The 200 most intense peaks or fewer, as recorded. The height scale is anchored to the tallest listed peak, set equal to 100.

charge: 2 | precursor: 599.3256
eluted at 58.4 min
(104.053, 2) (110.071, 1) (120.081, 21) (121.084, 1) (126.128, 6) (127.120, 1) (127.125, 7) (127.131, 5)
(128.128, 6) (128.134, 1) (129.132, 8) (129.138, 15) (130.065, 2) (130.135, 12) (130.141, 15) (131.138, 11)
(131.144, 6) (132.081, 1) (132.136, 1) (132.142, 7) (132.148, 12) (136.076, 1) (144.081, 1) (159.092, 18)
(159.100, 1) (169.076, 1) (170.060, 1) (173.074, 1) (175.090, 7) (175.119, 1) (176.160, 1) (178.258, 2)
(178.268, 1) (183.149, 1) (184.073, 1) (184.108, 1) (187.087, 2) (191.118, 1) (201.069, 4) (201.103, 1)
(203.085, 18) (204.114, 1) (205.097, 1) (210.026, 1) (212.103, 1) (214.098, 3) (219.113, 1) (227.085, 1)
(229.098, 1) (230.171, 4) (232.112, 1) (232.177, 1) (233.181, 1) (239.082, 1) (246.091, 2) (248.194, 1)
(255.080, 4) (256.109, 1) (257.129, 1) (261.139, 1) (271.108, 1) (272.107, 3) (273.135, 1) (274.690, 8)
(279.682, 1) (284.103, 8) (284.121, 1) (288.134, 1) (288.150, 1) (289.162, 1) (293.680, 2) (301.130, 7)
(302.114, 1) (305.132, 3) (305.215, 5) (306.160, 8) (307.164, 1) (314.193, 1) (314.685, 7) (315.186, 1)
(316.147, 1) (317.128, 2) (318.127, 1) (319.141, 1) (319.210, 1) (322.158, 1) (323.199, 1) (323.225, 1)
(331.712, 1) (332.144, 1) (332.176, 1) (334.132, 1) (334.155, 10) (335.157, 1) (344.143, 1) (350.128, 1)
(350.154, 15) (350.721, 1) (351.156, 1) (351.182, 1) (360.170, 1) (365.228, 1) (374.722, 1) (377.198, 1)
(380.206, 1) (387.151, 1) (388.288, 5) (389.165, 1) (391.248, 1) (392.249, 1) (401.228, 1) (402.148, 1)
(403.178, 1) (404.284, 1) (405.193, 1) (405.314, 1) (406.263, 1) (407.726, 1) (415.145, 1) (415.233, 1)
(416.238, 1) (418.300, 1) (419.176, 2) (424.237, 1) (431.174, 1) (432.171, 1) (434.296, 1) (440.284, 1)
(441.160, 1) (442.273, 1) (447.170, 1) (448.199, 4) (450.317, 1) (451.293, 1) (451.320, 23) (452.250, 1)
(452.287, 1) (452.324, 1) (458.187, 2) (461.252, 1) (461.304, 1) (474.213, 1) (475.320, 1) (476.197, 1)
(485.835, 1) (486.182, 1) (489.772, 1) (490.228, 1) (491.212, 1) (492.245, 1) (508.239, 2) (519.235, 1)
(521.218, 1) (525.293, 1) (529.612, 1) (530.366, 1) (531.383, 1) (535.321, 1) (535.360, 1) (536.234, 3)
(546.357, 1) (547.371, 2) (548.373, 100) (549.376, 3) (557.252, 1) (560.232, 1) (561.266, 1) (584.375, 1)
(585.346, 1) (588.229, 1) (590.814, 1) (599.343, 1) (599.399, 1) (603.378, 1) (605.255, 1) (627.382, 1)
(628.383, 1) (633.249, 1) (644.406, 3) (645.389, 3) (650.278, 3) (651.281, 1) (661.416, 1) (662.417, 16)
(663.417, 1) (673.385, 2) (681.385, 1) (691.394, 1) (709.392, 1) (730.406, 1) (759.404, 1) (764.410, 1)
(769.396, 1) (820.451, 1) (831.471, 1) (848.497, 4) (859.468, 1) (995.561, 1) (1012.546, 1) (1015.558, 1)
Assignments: 451.32: y1 +K(+304.21); 548.37: y2 +P; 662.42: y3 +N; 848.50: y4 +W; 995.56: y5 +F; 203.09: b2 +MA; 350.15: b3 +F; 536.23: b4 +W; 650.28: b5 +N; 434.30: y1-NH3; 530.37: y2-H2O; 644.41: y3-H2O; 645.39: y3-NH3; 831.47: y4-NH3; 416.24: y4-NH3++; 489.77: y5-NH3++; 525.29: y6-NH3++; 332.14: b3-H2O; 633.25: b5-NH3; 175.09: a2; 322.16: a3; 508.24: a4; 590.81: p-NH3++; 184.11: int. NP-CO; 191.12: int. AF-CO; 212.10: int. NP; 219.11: int. AF; 273.14: int. WN-CO; 301.13: int. WN; 306.16: int. FW-CO; 334.16: int. FW; 405.19: int. AFW; 448.20: int. FWN; 519.24: int. AFWN; 104.05: immonium M; 120.08: immonium F; 159.09: immonium W; 305.22: intact tag; 126.13: reporter ion; 127.12: reporter ion; 127.13: reporter ion; 127.13: reporter ion; 128.13: reporter ion; 128.13: reporter ion; 129.13: reporter ion; 129.14: reporter ion; 130.14: reporter ion; 130.14: reporter ion; 131.14: reporter ion; 131.14: reporter ion; 132.14: reporter ion; 132.14: reporter ion; 132.15: reporter ion; 121.08: immonium F iso1; 307.16: int. FW-CO iso1; 335.16: int. FW iso1; 351.16: b3 iso1; 452.32: y1 iso1; 549.38: y2 iso1; 651.28: b5 iso1; 663.42: y3 iso1
Proposed sequence: MAFWNPK(+304.21) 95%
PTMs: a TMTpro tag on K7
Elemental formula: C51[13C]7H85N11[15N]2O12S
Theoretical neutral mass: 1196.6337 Da
Matched intensity: 75%
Bonds covered: 5 of 6
Order not fixed by the main ion series: M1-A2

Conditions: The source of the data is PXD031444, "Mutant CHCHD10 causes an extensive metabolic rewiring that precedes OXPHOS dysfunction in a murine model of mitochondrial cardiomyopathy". Organism(s): Mus musculus. Conditions of this sample: material: heart. The enzyme used for digestion was trypsin. Recorded with HCD fragmentation (instrument: Orbitrap Fusion Lumos).